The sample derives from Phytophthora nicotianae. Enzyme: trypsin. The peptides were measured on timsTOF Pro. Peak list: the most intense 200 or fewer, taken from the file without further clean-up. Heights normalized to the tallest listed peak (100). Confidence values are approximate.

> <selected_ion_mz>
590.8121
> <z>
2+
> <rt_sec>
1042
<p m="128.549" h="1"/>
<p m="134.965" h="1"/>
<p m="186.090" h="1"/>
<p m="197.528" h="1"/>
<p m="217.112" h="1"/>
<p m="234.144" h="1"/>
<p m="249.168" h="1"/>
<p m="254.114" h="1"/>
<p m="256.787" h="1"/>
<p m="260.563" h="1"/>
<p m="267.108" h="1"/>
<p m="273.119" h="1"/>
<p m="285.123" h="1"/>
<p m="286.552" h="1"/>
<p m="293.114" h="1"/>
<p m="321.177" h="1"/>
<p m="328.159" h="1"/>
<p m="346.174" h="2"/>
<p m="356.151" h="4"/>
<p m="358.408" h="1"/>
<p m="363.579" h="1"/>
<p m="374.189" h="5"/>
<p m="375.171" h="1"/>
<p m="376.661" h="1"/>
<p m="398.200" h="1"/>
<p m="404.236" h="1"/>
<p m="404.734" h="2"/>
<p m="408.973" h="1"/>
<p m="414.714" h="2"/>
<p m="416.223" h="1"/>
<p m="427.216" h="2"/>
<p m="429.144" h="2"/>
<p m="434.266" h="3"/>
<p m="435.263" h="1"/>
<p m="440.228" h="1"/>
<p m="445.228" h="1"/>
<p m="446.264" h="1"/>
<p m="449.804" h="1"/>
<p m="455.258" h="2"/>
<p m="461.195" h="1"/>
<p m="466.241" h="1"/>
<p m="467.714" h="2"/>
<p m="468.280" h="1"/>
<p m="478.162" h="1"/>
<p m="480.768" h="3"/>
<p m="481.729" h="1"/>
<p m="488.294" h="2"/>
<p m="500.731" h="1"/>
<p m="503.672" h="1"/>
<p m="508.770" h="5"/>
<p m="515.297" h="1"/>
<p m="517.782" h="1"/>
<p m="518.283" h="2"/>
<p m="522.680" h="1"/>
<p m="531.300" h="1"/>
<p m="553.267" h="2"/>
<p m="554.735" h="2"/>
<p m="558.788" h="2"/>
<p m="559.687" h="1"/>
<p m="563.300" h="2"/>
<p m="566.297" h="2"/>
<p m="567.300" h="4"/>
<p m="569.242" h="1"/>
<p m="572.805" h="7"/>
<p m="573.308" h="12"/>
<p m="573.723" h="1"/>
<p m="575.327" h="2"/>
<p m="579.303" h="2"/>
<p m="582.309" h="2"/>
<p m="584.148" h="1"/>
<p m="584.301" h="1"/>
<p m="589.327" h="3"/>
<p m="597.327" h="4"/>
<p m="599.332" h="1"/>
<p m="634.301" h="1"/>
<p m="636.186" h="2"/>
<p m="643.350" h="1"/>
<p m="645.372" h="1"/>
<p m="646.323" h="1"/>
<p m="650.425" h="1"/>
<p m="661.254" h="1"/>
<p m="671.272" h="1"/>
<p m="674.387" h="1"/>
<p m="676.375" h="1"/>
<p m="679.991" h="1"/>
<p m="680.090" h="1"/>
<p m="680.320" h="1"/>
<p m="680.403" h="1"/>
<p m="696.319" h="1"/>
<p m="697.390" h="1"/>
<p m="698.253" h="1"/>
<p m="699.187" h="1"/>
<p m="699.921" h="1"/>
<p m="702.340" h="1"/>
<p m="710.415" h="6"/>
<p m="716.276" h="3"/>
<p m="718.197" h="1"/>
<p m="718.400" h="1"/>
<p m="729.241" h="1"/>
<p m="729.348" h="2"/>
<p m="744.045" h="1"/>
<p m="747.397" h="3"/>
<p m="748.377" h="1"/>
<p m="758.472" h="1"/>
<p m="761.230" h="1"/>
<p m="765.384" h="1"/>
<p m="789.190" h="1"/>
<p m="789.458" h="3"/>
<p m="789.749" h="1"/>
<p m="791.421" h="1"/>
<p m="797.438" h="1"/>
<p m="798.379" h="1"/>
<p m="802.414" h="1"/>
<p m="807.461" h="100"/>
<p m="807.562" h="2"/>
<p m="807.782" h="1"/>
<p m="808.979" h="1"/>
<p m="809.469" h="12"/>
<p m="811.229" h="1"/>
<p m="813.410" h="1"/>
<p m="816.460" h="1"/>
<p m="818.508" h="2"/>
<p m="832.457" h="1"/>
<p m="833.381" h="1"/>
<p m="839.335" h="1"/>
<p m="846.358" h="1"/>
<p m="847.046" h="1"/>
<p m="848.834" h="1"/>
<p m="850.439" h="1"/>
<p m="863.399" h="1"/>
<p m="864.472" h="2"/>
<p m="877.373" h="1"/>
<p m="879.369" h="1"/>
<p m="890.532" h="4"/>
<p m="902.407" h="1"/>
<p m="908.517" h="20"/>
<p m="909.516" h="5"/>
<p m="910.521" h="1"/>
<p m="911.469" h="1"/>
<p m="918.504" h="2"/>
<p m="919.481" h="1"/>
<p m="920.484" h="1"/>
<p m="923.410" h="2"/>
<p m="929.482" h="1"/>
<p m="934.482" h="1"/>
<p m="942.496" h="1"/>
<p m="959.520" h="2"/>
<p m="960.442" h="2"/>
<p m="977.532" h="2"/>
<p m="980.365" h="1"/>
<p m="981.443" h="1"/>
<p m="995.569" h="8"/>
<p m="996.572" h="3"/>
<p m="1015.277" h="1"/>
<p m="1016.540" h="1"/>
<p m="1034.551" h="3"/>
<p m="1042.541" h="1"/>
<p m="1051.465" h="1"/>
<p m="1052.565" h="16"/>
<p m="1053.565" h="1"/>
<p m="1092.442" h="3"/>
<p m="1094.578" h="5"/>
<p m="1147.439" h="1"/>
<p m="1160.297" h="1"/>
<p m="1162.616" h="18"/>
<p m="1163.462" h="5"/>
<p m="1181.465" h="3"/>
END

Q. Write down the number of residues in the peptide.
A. Peptide length = 12 residues.

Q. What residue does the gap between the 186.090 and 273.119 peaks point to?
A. Peak-to-peak difference 87.029; matches serine (S), residue mass 87.032.

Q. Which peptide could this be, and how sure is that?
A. GAGSTPLYLSSK (0.99)

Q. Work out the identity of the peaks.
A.
* 186.09 = b3
* 234.14 = y2
* 273.12 = b4
* 321.18 = y3
* 356.15 = b5-H2O
* 404.24 = y7²⁺
* 434.27 = y4
* 517.78 = y10-H2O²⁺
* 518.28 = y10-NH3²⁺
* 566.30 = b7-H2O
* 579.30 = y5-H2O
* 582.31 = parent-NH3²⁺
* 584.30 = b7
* 597.33 = y5
* 710.42 = y6
* 729.35 = b8-H2O
* 789.46 = y7-H2O
* 807.46 = y7
* 908.52 = y8
* 909.52 = y8+i
* 910.52 = y8+2i
* 929.48 = b10-H2O
* 977.53 = y9-H2O
* 1034.55 = y10-H2O
* 1052.57 = y10
* 1053.57 = y10+i

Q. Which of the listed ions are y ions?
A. y2, y3, y4, y5, y6, y7, y8 and y10.

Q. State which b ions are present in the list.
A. b3, b4 and b7.

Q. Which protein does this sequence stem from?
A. Uncharacterized protein (AM587_10004340, A0A0W8CW84), residues 1163 to 1174; it is shared, with other genes numbering 2.

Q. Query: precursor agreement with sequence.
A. Calculation gives m/z 590.8141, hence an error of -3.3 ppm.